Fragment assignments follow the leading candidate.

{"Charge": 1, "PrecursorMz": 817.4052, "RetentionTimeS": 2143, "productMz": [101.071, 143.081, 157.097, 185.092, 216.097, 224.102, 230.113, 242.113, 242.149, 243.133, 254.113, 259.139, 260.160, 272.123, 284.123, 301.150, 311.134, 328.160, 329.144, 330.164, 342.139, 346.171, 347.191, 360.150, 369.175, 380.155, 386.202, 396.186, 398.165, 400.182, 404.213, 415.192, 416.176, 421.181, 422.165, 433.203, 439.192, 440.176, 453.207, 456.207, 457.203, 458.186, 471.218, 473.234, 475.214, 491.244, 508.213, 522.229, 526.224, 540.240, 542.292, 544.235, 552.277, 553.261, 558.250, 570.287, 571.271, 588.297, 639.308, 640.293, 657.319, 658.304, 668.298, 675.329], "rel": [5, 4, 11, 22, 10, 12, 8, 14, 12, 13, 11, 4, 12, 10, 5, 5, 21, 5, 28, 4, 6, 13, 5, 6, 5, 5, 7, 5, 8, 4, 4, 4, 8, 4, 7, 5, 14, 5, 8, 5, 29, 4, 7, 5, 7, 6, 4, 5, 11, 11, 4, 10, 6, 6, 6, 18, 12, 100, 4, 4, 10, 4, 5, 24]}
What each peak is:
mz,ion
101.07,imm Q
143.08,b2
157.10,int. SP-CO
185.09,int. SP
216.10,int. SQ
224.10,int. PSG-H2O
230.11,b3
242.11,int. PSG
242.15,y2-H2O
254.11,int. SPS-H2O
260.16,y2
272.12,int. SPS
329.14,int. SPSG
347.19,y3
360.15,int. SGSQ
386.20,y4-H2O
396.19,b5-H2O
404.21,y4
453.21,b6-H2O
457.20,int. PSGSQ
471.22,b6
473.23,y5-H2O
491.24,y5
540.24,b7-H2O
558.25,b7
570.29,y6-H2O
571.27,y6-NH3
588.30,y6
657.32,y7-H2O
658.30,y7-NH3
668.30,b8-H2O
675.33,y7
Potential peptides:
1) AASPSGSQL, high, 99%
Modifications: none; Formula: C33H56N10O14; Theoretical neutral mass: 816.3977 Da; Precursor error: +0.2 ppm; Explained intensity: 67%; Bond coverage: 6 of 8; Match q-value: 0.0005; Measured neutral mass: 816.398 Da; Residues the ladder does not order: Q8-L9

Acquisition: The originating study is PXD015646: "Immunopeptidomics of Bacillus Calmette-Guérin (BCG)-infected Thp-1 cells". The sample: organism: Homo sapiens infected with Mycobacterium bovis BCG; strain: THP-1; material: macrophage-like cells (PMA-differentiated); treatment: infection with BCG-GFP; extract: HLA class I-bound peptides (W6/32 immunoprecipitation); fraction: pooled even HPLC fractions. Digestion: none; peptides measured without protease treatment. Measurements were performed with Orbitrap Fusion Lumos as the instrument.